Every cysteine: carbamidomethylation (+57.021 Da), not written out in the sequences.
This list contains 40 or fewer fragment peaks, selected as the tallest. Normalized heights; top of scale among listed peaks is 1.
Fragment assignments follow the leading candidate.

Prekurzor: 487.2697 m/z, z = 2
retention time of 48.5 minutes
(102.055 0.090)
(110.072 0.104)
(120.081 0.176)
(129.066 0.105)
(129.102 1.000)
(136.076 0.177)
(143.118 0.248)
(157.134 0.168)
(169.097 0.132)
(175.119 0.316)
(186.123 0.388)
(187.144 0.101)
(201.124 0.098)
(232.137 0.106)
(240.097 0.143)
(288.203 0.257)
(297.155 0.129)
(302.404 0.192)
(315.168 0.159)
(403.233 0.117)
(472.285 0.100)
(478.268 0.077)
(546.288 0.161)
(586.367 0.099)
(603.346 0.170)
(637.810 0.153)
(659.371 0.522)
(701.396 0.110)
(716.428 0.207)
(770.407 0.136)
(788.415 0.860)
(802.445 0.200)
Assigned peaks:
102.055 → imm(E)
169.097 → b2-NH3
175.119 → y1
186.123 → b2
288.203 → y2
297.155 → b3-H2O
315.168 → b3
478.268 → precursor-H2O++
546.288 → y4
659.371 → y5
770.407 → y6-H2O
788.415 → y6
Call: GKELEELR [99%]
Formula: C41H72N12O15
Calculated monoisotopic mass: 972.5240 Da
Backbone bonds with an ion: 5 of 7
Protein match: Apolipoprotein A-IV (APOA4, P06727)
Residues: 103-110
Specificity: one end was not made by the enzyme
Order not fixed by the main ion series: G1-K2

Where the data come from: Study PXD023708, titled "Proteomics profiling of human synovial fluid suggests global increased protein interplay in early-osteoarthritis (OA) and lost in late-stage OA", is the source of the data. Sample from Homo sapiens. Recorded for this sample: material: synovial fluid; clinical group: knee osteoarthritis. Protease: trypsin. Setup: Q Exactive HF-X, HCD.